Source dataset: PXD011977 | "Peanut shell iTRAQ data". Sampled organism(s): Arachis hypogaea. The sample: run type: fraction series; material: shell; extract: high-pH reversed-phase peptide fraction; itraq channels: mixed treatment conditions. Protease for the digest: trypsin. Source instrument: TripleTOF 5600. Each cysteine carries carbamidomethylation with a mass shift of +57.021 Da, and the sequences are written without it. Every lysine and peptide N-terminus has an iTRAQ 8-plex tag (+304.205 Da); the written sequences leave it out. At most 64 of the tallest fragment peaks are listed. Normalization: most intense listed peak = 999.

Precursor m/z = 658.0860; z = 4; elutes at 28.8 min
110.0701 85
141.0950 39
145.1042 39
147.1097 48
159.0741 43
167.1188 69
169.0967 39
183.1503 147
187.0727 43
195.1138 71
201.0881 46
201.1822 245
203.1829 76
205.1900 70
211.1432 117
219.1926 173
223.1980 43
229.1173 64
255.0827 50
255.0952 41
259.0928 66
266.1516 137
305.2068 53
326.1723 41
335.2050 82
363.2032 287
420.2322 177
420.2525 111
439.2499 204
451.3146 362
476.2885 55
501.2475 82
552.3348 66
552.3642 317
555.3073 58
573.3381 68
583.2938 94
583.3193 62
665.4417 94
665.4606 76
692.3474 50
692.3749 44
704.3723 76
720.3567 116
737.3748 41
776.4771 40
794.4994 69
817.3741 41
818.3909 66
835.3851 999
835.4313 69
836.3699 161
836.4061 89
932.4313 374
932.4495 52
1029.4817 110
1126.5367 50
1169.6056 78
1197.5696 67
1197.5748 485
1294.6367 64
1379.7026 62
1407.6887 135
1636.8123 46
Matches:
* DYHDPPPAPLIDAEELTK	almost certain, 99%
PTMs: only the fixed ones
Molecular formula: C105[13C]14H185N27[15N]2O37
Theoretical neutral mass: 2628.3897 Da
Mass error: -28.4 ppm
Explained intensity: 59%
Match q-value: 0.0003
Observed mass: 2628.315 Da
Order not fixed by the main ion series: D12-E14
Ions assigned: y1 (451.3146), y2 (552.3642), y3 (665.4417), y4 (794.4994), y7 2+ (555.3073), y17 3+ (737.3748), b1 (420.2322), b2 (583.2938), b3 (720.3567), b4 (835.3851), b5 (932.4495), b6 (1029.4817), b7 (1126.5367), b8 (1197.5748), b9 (1294.6367), b10 (1407.6887), b10 2+ (704.3723), y4-H2O (776.4771), b4-H2O (817.3741), a3 (692.3749), int(PA) (169.0967), int(PL) (211.1432), int(ID) (229.1173), int(EE) (259.0928), int(PPPA) (363.2032), int(PLID) (439.2499), int(PPPAPL) (573.3381), imm H (110.0701)